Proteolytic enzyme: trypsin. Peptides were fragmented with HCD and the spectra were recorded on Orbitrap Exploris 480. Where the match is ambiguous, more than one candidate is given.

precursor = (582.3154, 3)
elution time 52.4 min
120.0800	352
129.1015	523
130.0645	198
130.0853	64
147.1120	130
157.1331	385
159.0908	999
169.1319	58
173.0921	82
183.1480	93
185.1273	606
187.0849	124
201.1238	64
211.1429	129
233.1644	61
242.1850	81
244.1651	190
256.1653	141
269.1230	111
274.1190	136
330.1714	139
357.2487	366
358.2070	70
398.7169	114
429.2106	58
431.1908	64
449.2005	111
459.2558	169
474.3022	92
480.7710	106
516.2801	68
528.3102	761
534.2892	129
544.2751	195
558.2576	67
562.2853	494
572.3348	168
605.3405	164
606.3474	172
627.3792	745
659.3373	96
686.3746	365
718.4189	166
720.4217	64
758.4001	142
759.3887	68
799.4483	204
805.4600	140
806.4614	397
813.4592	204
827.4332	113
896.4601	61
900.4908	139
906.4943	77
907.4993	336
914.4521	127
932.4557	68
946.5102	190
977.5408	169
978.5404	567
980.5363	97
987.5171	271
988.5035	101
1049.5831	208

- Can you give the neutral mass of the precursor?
  Neutral mass = 3 × (m/z − 1.00728) = 1743.924 Da.

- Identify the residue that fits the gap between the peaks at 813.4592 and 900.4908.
  Gap of 87.0316 observed, consistent with residue mass 87.0320 for serine (S).

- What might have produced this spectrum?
  - LPTSYPVSSWVGNPLK	confident, 99%

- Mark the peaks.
  147.11	y1
357.25	y3
528.31	y5
627.38	y6
813.46	y7
900.49	y8
987.52	y9
211.14	b2
562.29	b5
659.34	b6
758.40	b7
932.46	b9
129.10	y1-H2O
130.09	y1-NH3
242.19	y2-H2O
398.72	y7-NH3 2+
759.39	y14-NH3 2+
544.28	b5-H2O
827.43	b8-H2O
914.45	b9-H2O
183.15	a2
534.29	a5
269.12	internal GNP
274.12	internal SW
449.20	internal PTSY
159.09	immonium W